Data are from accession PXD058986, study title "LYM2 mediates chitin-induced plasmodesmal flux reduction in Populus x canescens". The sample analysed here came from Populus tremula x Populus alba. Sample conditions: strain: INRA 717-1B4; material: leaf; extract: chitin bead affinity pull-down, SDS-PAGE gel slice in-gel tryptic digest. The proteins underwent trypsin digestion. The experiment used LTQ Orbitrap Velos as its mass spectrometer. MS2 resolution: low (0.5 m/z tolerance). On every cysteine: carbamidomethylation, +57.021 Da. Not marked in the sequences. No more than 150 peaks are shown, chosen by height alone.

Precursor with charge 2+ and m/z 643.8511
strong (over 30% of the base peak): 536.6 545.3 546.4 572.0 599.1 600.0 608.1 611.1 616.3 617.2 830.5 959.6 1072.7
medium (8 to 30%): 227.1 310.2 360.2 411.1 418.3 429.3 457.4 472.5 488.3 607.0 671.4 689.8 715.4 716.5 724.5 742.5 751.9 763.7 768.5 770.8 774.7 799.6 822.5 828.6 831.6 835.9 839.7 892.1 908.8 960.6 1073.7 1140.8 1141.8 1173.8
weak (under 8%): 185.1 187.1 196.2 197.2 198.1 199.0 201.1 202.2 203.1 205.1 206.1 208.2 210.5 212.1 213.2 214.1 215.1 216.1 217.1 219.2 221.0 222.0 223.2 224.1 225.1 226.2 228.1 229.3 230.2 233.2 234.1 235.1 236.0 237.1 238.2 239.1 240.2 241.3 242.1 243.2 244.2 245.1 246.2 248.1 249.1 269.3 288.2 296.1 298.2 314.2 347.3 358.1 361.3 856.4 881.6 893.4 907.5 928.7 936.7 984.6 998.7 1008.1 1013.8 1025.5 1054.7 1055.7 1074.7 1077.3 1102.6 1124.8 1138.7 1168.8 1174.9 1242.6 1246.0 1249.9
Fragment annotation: 360.2 [y3], 488.3 [y4], 545.3 [y5], 616.3 [y6], 715.4 [y7], 830.5 [y8], 959.6 [y9], 1072.7 [y10], 1173.8 [y11], 457.4 [b4], 671.4 [b6], 742.5 [b7], 799.6 [b8], 1140.8 [b11], 1054.7 [y10-H2O], 197.2 [b2-H2O], 310.2 [b3-H2O], 724.5 [b7-H2O], 187.1 [a2], 429.3 [a4], 546.4 [y5+i], 617.2 [y6+i], 831.6 [y8+i], 960.6 [y9+i], 1073.7 [y10+i], 1141.8 [b11+i], 1174.9 [y11+i]
Possible identities:
1. ITIEDVAGQNVK	99%
Modifications: none
Elemental formula: C55H95N15O20
Calculated mass: 1285.6878 Da
Backbone bonds with an ion: 10 of 11
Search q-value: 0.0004